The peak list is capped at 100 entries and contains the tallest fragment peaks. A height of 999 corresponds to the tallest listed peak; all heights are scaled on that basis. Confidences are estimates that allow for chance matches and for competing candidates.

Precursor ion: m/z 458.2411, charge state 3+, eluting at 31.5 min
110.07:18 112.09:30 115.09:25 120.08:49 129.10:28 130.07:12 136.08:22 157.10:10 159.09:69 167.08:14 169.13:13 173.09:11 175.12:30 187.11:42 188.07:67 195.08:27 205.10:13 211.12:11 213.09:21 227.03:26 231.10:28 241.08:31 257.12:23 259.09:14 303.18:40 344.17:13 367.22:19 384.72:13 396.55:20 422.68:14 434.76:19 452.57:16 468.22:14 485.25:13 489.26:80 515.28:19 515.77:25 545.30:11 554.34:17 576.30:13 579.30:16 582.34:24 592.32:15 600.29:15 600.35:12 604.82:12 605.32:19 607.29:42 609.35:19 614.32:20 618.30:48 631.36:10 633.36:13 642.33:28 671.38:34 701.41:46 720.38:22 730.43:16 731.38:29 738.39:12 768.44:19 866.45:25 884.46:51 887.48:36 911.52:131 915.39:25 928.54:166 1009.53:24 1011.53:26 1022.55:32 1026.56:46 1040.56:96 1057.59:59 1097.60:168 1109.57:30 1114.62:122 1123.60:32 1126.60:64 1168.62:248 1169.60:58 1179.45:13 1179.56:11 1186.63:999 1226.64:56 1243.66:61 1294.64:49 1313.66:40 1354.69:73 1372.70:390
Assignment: EEARRLEQRW 99%
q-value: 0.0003
Species: Homo sapiens
Identified fragments:
precursor 1372.70
b9 1168.62
y8-NH3 1097.60
y8 1114.62
y3 489.26
imm. W 159.09
y9 1243.66
y9-NH3 1226.64
b7 884.46
y4 618.30
y7-NH3 1026.56
y6 887.48
b2-H2O 241.08
imm. R-NH3 112.09
y5 731.38
b5 642.33
a2 231.10
b7-H2O 866.45
y4-H2O 600.29
b2 259.09
b4-H2O 468.22
b9-NH3++ 576.30
y1 205.10
y2-NH3 344.17
b6-NH3 738.39

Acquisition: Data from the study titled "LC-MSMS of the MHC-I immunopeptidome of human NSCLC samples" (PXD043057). The biological source of the sample is Homo sapiens. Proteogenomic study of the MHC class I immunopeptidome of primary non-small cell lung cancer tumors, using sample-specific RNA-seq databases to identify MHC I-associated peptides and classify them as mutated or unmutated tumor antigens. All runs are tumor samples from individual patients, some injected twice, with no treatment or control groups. Conditions of this sample: material: lung tumor tissue; clinical group: non-small cell lung carcinoma; extract: MHC class I immunoprecipitation (W6/32), eluted peptides. Prep note: protease digestion skipped. The instrument used was orbitrap.